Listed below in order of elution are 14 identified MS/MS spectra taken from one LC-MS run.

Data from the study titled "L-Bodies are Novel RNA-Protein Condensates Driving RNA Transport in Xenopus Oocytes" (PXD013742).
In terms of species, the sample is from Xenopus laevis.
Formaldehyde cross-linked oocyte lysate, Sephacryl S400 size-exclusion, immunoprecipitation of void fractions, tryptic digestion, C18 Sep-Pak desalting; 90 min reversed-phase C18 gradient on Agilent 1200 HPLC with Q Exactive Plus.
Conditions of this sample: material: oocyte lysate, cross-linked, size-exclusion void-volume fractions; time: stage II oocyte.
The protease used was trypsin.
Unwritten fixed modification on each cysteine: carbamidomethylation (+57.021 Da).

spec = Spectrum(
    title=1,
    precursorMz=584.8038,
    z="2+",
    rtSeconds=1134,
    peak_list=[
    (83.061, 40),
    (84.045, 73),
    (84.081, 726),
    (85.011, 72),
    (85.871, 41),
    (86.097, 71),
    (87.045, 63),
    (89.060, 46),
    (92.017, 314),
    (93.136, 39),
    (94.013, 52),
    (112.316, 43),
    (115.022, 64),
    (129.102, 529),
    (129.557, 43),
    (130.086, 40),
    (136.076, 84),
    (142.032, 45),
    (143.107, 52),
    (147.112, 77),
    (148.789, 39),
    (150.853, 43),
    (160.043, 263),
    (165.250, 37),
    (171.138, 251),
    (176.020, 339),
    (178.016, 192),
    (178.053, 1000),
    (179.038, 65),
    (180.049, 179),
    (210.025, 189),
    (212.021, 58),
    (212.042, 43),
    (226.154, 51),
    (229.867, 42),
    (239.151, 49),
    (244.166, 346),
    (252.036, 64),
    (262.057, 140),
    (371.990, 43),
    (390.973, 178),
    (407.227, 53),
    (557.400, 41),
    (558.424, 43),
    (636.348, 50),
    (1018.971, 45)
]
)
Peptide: KQYNVEYPK
Assignment confidence: 90%
Other candidates: none
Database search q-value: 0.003; Taxon: Xenopus laevis; Residues whose order the peaks leave open: K1-E6
Fragment matches:
Imm-K-NH3 84.081
y1-H2O 129.102
y2 244.166
Imm-Y 136.076
y1 147.112
Imm-E-H2O 84.045
y3 407.227
y2-H2O 226.154
b2-H2O 239.151
y1-NH3 130.086

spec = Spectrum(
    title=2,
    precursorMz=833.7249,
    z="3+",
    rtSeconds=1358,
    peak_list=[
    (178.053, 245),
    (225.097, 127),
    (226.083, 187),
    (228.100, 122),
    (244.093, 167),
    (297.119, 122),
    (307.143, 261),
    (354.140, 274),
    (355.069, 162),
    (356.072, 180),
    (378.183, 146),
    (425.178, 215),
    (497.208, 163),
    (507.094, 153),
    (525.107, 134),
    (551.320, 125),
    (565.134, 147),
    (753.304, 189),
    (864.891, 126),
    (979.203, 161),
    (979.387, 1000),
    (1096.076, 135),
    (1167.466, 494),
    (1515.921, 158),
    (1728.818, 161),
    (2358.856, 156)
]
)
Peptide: ENAGAAEKPITIHSTPEGCSAACK
Assignment confidence: 90%
Other candidates: none
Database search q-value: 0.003; Residues whose order the peaks leave open: E1-N2, A3-K8, P9-H13, S14-T15, P16-E17, G18-A21, C23-K24
Fragment matches:
y9 979.387
y11 1167.466
b4-H2O 354.140
y2 307.143
b5-H2O 425.178
y7 753.304
b2-H2O 226.083
b2 244.093
b6-NH3 497.208
y16 1728.818
y3 378.183
internal HS 225.097
y16 2+ 864.891
b3-H2O 297.119

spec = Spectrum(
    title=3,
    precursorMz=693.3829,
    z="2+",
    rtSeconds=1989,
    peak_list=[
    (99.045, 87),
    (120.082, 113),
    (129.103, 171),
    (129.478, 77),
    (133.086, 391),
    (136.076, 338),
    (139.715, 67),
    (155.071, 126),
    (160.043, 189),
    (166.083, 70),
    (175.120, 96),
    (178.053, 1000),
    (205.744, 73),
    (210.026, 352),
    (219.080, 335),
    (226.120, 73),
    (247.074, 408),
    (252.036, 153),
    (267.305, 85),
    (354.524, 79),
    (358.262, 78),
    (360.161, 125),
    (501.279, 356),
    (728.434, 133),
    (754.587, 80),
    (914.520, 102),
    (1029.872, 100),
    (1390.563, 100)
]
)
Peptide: DMLLANKVPASAR
Assignment confidence: 90%
Other candidates: none
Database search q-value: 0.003; Residues whose order the peaks leave open: D1-M2, L4-N6, K7-V8, P9-A12
Fragment matches:
b2 247.074
y5 501.279
a2 219.080
y7 728.434
b3 360.161
y1 175.120

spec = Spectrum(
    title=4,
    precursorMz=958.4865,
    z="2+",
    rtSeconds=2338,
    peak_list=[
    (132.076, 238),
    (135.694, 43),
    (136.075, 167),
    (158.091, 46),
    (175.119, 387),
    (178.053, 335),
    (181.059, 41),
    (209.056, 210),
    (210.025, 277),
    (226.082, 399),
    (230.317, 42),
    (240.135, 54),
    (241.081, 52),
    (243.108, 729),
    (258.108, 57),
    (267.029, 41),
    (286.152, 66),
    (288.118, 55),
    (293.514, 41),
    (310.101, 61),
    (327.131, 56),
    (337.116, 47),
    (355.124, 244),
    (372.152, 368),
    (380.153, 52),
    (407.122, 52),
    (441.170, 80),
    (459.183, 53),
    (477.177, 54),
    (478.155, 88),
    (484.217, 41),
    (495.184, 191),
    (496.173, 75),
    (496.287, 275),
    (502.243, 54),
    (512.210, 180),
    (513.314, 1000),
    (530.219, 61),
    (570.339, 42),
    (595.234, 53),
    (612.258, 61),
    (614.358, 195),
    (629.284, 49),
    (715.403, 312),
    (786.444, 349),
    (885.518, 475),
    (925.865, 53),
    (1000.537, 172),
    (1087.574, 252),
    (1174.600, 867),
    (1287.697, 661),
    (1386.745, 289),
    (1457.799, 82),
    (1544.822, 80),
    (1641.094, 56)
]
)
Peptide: NQESAVLSSDVATTPLQR
Assignment confidence: 99%
Other candidates: none
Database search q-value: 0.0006; Taxon: Xenopus laevis; Residues whose order the peaks leave open: N1-Q2, P15-Q17
Fragment matches:
y4 513.314
y11 1174.600
b2 243.108
y12 1287.697
y8 885.518
b2-NH3 226.082
y1 175.119
b3 372.152
y7 786.444
y6 715.403
y13 1386.745
y4-NH3 496.287
y10 1087.574
b3-NH3 355.124
y5 614.358
b5-H2O 512.210
y9 1000.537
y14 1457.799
y15 1544.822
b4-H2O 441.170
y2-NH3 286.152
b6-NH3 612.258
b5 530.219
internal QE 258.108
internal ESA 288.118
b4 459.183
b6 629.284
y1-NH3 158.091

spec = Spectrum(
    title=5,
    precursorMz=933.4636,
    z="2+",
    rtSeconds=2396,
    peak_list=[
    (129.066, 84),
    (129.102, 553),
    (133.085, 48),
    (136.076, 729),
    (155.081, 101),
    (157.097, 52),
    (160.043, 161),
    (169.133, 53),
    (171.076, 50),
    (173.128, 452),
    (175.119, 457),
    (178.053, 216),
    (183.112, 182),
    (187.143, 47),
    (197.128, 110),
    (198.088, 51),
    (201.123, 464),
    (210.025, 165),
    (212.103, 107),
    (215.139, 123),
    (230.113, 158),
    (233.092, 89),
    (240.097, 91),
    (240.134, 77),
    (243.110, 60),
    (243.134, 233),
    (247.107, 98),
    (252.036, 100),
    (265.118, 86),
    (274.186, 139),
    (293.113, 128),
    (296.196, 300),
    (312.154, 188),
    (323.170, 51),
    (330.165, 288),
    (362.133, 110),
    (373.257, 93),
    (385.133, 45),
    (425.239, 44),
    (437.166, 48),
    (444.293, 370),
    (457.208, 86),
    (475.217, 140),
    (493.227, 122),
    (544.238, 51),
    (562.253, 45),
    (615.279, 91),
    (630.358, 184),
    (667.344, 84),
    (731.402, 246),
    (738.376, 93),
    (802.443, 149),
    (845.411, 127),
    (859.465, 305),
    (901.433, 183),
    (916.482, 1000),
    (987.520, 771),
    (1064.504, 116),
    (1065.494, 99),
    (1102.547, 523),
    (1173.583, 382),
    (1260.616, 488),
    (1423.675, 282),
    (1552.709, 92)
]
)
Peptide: ISIEYSADAGGATGEAVVR
Assignment confidence: 99%
Other candidates: none
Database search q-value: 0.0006; Residues whose order the peaks leave open: I1-S2, G14-E15
Fragment matches:
y10 916.482
y11 987.520
Imm-Y 136.076
y12 1102.547
y14 1260.616
b2 201.123
y1 175.119
a2 173.128
y13 1173.583
y4 444.293
y9 859.465
b3-H2O 296.196
internal SIE 330.165
y15 1423.675
y7 731.402
internal IE 243.134
internal SIE-H2O 312.154
y6 630.358
b2-H2O 183.112
internal GAT 230.113
y8 802.443
y2 274.186
internal EY 293.113
internal IE-CO 215.139
internal SIEY 493.227
internal GAT-H2O 212.103
y3 373.257
y16 1552.709
internal EY-CO 265.118
internal AG 129.066
internal YSAD 437.166
b4-H2O 425.239

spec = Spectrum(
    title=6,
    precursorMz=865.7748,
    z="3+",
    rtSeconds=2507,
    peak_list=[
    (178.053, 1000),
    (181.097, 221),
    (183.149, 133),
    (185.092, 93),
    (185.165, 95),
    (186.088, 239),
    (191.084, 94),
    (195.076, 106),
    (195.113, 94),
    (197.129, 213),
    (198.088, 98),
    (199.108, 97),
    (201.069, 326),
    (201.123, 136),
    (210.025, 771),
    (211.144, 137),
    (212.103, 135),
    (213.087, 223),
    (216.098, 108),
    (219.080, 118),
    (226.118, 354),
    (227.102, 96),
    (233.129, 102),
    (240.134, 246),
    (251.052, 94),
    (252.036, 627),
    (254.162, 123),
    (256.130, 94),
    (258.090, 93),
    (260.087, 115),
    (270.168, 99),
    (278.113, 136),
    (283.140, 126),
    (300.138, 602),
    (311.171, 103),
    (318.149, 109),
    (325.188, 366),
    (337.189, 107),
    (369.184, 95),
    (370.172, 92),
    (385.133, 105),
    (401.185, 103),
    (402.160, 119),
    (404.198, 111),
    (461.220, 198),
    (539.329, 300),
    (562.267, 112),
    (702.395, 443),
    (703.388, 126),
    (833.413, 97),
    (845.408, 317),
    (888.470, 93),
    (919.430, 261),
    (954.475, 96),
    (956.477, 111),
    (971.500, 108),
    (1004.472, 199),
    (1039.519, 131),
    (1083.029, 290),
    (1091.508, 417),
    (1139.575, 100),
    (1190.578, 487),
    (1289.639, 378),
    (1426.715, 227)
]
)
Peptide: MSVLSGIGSLSHHVVSGNSNQELSR
Assignment confidence: 90%
Other candidates: none
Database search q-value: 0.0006; Residues whose order the peaks leave open: M1-S2, G6-I7, G8-H12, G17-N18, S19-R25
Fragment matches:
b3-H2O 300.138
y11 1190.578
y10 1091.508
y12 1289.639
b2-H2O 201.069
y21 2+ 1083.029
y13 1426.715
y9 1004.472
y20 2+ 1039.519
b2 219.080
b3 318.149
y22 2+ 1139.575
y7 833.413
y18 2+ 954.475
a2 191.084

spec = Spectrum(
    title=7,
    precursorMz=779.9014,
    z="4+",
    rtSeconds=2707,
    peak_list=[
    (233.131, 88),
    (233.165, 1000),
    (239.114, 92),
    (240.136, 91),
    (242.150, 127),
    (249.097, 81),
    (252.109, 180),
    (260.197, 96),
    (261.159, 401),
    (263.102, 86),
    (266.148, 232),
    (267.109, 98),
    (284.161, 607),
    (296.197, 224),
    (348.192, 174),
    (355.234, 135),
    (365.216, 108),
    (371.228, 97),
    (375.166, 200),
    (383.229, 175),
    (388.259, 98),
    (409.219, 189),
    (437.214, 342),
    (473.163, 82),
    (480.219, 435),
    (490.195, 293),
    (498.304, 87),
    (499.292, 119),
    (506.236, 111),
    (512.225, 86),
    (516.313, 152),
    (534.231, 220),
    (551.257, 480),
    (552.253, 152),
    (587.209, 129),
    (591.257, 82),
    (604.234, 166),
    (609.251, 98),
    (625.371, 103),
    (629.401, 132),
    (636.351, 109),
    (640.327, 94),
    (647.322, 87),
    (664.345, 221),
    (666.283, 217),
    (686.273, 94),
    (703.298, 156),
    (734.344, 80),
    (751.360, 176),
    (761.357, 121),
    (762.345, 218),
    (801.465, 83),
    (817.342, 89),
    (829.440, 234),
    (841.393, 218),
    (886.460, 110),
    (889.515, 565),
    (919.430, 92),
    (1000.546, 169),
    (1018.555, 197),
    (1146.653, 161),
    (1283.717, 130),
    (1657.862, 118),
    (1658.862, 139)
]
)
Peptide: FLSPVVPNYDNVNPNYHKEPYLQQLK
Assignment confidence: 90%
Other candidates: none
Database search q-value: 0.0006; Taxon: Xenopus laevis; Residues whose order the peaks leave open: F1-L2, P4-V12, P14-Y16, P20-Y21, L25-K26
Fragment matches:
a2 233.165
internal SPV 284.161
y7 889.515
b2 261.159
internal PNYD 490.195
y13 2+ 829.440
internal SPV-H2O 266.148
internal PVV 296.197
internal PNY 375.166
y8 1018.555
internal SPVV 383.229
b3 348.192
y8-H2O 1000.546
internal PNYDN 604.234
y9 1146.653
y4 516.313
y13 iso1 1658.862
y5 629.401
y10 1283.717
y4-NH3 499.292
y13 1657.862
y14 2+ 886.460
b6-H2O 625.371
y3 388.259
y3-NH3 371.228
y2 260.197
y4-H2O 498.304
internal PNYH 512.225

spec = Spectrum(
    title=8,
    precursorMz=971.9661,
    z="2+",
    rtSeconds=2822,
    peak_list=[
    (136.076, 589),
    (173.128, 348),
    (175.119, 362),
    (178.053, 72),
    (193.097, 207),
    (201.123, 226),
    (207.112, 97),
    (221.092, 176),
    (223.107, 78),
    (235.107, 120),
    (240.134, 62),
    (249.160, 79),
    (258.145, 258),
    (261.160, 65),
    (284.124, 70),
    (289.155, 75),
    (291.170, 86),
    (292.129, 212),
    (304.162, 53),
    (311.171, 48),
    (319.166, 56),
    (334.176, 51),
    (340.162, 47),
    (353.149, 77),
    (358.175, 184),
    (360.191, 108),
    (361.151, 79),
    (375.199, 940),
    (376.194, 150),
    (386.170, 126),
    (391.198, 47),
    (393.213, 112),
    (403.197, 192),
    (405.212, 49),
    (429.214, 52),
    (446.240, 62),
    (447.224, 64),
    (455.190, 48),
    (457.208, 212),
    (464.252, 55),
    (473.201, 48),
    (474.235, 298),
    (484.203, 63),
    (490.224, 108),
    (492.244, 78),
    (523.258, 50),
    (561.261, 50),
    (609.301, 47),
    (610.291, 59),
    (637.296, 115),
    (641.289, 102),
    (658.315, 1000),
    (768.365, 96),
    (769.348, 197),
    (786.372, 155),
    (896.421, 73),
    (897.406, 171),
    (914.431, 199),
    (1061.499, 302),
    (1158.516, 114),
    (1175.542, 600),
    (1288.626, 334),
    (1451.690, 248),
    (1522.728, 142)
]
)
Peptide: SLGYAYINFQQPADAER
Assignment confidence: 99%
Other candidates: none
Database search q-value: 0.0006; Residues whose order the peaks leave open: S1-L2
Fragment matches:
y6 658.315
y3 375.199
y10 1175.542
Imm-Y 136.076
y1 175.119
a2 173.128
y11 1288.626
y9 1061.499
b5-H2O 474.235
b3 258.145
y12 1451.690
b2 201.123
internal GYA 292.129
internal GY-CO 193.097
y8 914.431
y7-NH3 769.348
b4-H2O 403.197
y3-NH3 358.175
internal GY 221.092
y8-NH3 897.406
y7 786.372
y13 1522.728
internal YA 235.107
b6-H2O 637.296
y10-NH3 1158.516
y4 490.224
y6-NH3 641.289
internal YA-CO 207.112
y7-H2O 768.365
b5 492.244
y8-H2O 896.421
internal PAD 284.124
internal PADAE 484.203
b3-H2O 240.134
a5 464.252
y2 304.162
internal LGY 334.176
y5 561.261
internal LGYA 405.212
internal GYAY 455.190
y4-NH3 473.201
internal YIN 391.198

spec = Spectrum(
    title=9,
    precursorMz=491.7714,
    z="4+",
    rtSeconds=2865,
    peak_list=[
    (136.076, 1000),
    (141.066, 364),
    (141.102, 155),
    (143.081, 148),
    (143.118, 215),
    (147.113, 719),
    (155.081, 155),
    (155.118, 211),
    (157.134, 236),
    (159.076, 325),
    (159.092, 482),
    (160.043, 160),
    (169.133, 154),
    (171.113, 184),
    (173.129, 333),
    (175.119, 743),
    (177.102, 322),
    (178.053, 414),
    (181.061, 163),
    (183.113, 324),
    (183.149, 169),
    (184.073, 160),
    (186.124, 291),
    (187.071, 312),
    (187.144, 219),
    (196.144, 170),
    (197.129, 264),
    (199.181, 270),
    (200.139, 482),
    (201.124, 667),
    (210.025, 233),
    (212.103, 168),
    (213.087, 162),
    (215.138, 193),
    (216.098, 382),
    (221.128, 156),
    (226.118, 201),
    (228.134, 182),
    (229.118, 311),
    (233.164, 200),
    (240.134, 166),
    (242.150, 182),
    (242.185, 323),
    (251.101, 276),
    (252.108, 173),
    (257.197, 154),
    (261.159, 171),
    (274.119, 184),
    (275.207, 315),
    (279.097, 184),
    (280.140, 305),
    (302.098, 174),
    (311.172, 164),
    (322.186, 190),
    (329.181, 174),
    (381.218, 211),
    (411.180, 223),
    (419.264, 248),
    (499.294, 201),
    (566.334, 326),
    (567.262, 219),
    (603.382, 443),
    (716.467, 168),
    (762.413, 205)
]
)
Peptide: IGEDYVKDLSQLSQLKK
Assignment confidence: 90%
Other candidates: none
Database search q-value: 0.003; Taxon: Xenopus laevis; Residues whose order the peaks leave open: I1-G2, E3-Q11, S13-L15
Fragment matches:
Imm-Y 136.076
y1 147.113
y5 603.382
y2 275.207
a2 143.118
b2 171.113
y6 716.467
y2-H2O 257.197

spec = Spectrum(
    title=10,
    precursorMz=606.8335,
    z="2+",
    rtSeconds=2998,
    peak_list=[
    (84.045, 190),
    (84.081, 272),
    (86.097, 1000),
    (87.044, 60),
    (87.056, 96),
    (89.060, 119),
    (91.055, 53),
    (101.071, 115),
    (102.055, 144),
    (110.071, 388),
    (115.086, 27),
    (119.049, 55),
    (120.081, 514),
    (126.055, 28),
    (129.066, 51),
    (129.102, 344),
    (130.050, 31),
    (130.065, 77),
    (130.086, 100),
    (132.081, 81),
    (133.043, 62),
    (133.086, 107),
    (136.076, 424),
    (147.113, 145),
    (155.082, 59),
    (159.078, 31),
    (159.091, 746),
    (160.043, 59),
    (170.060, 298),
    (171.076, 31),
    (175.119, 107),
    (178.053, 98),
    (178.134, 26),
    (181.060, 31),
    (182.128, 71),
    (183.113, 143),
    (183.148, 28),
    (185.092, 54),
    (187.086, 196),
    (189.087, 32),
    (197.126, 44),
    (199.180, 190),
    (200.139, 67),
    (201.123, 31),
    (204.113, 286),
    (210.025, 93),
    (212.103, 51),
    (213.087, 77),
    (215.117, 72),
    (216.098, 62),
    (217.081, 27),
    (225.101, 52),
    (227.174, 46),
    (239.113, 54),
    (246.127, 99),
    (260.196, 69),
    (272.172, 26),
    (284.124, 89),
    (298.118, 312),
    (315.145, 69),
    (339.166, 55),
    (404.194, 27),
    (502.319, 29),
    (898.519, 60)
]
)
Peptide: WQPDAIELLK
Assignment confidence: 90%
Other candidates: none
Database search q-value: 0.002; Residues whose order the peaks leave open: W1-Q2, P3-I6, E7-L8
Fragment matches:
Imm-L/I 86.097
Imm-W 159.091
y1-H2O 129.102
b2-NH3 298.118
Imm-K-NH3 84.081
Imm-E-H2O 84.045
y1 147.113
Imm-E 102.055
Imm-Q 101.071
y1-NH3 130.086
internal PDA 284.124
y2 260.196
b2 315.145
y8 898.519
y4 502.319

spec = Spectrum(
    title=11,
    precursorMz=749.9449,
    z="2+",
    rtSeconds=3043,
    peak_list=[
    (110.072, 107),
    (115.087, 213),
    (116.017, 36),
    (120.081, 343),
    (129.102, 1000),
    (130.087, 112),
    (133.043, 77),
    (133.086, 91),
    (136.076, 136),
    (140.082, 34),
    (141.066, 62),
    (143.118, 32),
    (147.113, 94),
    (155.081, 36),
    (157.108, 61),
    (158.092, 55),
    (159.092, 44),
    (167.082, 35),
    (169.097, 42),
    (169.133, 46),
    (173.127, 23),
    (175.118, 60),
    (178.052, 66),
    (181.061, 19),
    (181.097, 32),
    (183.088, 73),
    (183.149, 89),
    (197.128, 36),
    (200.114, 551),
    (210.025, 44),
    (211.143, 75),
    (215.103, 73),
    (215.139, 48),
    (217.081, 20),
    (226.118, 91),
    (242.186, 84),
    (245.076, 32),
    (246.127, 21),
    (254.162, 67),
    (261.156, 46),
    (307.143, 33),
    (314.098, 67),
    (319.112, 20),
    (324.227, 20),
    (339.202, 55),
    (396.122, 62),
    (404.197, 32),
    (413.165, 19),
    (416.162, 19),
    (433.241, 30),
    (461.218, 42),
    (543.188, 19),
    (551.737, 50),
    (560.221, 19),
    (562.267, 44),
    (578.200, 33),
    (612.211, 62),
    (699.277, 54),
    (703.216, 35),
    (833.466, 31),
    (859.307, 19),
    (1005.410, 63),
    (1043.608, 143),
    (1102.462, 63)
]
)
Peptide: VDLKPLLSSLTANK
Assignment confidence: 90%
Other candidates: none
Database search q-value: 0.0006; Residues whose order the peaks leave open: V1-D2, L3-K4, P5-L6, L7-L10, T11-A12
Fragment matches:
y1-H2O 129.102
y10 1043.608
y1-NH3 130.087
y1 147.113
b2 215.103
y2 261.156
y8 833.466
y4 433.241

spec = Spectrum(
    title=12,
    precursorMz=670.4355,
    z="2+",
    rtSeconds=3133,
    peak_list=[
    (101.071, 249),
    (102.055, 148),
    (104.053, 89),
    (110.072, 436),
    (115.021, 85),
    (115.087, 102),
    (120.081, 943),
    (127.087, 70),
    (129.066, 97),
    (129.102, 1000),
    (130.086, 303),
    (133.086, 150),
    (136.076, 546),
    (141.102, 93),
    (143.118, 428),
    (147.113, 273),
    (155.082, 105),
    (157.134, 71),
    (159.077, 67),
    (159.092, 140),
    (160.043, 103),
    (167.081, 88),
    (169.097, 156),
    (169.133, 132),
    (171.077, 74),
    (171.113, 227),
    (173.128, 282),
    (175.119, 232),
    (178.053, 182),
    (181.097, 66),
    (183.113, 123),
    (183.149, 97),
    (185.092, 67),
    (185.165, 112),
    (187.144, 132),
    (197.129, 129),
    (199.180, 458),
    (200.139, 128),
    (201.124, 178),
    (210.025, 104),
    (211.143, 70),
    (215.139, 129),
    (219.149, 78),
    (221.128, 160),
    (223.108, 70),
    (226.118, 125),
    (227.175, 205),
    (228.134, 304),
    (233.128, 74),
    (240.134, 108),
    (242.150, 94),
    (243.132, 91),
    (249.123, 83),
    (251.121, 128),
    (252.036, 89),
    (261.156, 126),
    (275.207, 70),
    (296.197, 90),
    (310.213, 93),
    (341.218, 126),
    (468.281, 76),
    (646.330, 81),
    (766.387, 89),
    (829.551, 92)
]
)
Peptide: GILNLLQVTIKK
Assignment confidence: 90%
Other candidates: none
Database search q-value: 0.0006; Residues whose order the peaks leave open: G1-I2, L3-L5, L6-I10
Fragment matches:
y1-H2O 129.102
a2 143.118
y1-NH3 130.086
y1 147.113
Imm-Q 101.071
b2 171.113
y7 829.551
y2 275.207

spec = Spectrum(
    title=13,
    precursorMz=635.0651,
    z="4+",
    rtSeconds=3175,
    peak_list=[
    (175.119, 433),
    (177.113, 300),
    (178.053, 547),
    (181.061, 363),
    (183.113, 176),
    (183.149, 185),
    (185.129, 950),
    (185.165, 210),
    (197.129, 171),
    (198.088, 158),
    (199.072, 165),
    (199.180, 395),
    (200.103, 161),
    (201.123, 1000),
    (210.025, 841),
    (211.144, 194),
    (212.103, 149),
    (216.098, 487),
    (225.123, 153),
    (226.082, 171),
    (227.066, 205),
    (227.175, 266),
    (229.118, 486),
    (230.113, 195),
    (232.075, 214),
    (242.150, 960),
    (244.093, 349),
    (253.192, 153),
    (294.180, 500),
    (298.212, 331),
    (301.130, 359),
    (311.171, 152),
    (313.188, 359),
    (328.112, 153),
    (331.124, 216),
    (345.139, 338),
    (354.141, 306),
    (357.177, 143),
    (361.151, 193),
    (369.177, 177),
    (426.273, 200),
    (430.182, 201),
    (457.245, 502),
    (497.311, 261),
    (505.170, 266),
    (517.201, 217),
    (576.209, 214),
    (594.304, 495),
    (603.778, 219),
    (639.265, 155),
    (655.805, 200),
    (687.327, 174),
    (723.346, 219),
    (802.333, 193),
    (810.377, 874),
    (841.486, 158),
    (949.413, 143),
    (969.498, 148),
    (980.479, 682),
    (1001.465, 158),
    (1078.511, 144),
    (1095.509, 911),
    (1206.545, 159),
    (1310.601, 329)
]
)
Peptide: ALLQACTQDLLSQDGLSEHYFK
Assignment confidence: 99%
Other candidates: none
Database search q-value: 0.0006; Taxon: Xenopus laevis; Residues whose order the peaks leave open: A1-L2, C6-D9, S12-Q13, G15-L16, F21-K22
Fragment matches:
b2 185.129
y9 1095.509
y6 810.377
y8 980.479
y3 457.245
y2 294.180
y4 594.304
internal LQA 313.188
internal TQD 345.139
b3 298.212
y11 1310.601
internal SEH 354.141
internal CTQD 505.170
b5 497.311
y5 723.346
y10-NH3 2+ 603.778
internal SEHY 517.201
internal SQD 331.124
y11 2+ 655.805
b4 426.273
y10-NH3 1206.545
b9 1001.465
internal QDL 357.177

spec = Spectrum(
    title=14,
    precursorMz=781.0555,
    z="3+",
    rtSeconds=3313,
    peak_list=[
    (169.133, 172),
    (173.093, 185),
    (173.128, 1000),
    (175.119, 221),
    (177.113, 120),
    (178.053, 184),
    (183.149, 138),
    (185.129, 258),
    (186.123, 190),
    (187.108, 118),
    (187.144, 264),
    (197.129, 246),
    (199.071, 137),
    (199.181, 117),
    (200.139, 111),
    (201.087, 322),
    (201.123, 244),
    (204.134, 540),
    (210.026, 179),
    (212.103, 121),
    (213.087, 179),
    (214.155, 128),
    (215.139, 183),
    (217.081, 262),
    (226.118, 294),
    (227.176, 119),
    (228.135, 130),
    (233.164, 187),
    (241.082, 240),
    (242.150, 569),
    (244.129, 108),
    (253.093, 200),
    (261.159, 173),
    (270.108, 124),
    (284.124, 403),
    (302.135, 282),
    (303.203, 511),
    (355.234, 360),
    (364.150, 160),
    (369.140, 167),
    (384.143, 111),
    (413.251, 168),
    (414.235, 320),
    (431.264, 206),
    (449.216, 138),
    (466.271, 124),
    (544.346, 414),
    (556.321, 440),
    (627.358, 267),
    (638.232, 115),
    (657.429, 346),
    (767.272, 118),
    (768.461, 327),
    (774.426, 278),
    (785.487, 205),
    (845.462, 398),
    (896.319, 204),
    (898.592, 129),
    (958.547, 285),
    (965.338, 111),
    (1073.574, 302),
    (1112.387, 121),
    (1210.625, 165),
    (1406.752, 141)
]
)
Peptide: IAPCHNEEESEFLQLLQVGK
Assignment confidence: 90%
Other candidates: none
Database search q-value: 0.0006; Residues whose order the peaks leave open: I1-A2, P3-L13, G19-K20
Fragment matches:
y2 204.134
y3 303.203
y5 544.346
internal LQL 355.234
y6 657.429
y7-NH3 768.461
y4-NH3 414.235
b2 185.129
y4 431.264
y7 785.487
y2-H2O 186.123
y4-H2O 413.251
internal SEF 364.150
y2-NH3 187.108
internal PCHNE 638.232